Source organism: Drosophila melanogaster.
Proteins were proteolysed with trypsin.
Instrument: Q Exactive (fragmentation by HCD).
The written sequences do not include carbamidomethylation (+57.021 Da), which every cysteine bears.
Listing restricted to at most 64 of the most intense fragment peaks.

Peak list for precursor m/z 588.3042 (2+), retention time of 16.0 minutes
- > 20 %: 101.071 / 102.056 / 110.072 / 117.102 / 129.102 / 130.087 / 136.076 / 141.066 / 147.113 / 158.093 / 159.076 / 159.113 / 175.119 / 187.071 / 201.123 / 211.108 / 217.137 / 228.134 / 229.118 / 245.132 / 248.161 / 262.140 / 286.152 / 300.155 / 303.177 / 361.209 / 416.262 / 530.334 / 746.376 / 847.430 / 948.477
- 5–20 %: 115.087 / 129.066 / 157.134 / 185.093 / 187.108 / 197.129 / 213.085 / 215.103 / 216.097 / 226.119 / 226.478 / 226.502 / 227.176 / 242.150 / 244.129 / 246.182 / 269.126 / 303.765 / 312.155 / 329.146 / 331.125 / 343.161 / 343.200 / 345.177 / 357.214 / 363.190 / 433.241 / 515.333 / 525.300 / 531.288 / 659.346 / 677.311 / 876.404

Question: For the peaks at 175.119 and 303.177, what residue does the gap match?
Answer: The gap is 128.058, which matches glutamine (Q), residue mass 128.059.

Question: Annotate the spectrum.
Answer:
ion	m/z
imm(Q)	101.071
y1-NH3+	158.093
y1+	175.119
b2-NH3+	211.108
b2+	228.134
y2-NH3+	286.152
y2+	303.177
b3-NH3+	312.155
int SQD	331.125
y3+	416.262
y4+	531.288
y5+	659.346
y6+	746.376
y7+	847.430
y8+	948.477

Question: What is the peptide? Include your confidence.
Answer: VQTTSQDLQR - very high, 99%
Apparently also in the isolation window: GELAQDEANTK (2+), giving y1+ 147.113, b2+ 187.071, y2+ 248.161, b3+ 300.155, y4+ 433.241, y6+ 677.311, y8+ 876.404